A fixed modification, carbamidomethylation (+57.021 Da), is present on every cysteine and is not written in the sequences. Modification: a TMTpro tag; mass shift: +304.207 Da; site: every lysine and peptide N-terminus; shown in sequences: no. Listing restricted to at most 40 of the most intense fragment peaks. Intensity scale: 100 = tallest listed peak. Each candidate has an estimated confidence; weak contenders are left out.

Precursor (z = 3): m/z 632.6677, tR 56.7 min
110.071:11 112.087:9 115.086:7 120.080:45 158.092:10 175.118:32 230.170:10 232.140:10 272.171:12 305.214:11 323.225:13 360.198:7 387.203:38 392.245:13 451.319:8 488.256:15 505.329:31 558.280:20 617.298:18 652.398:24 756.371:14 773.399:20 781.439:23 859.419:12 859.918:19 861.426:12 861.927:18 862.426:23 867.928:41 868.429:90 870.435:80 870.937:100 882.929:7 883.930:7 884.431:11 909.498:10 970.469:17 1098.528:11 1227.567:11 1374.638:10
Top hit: SLFEQVDREQQGR (confidence 99%)
Error: -0.5 ppm
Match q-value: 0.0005
Protein match: Dehydrogenase/reductase SDR family member 1 (DHRS1, Q96LJ7)
Taxon: Homo sapiens
Neutral mass: 1894.981 Da
What each peak is: imm. F (120.080); y6++ (387.203); y1 (175.118); b2 (505.329); b3 (652.398); b4 (781.439); y9++ (558.280); y6 (773.399); y5 (617.298); y8-NH3 (970.469); y4 (488.256); y6-NH3 (756.371); b1 (392.245); y9-NH3 (1098.528); y10-NH3 (1227.567); tag ion (305.214); y1-NH3 (158.092); y11-NH3 (1374.638); b5 (909.498); y2 (232.140); imm. R-NH3 (112.087); y3 (360.198)

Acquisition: The biological material was derived from Homo sapiens. Protease for the digest: trypsin. The spectra come from Orbitrap Exploris 480, and fragmentation was by HCD.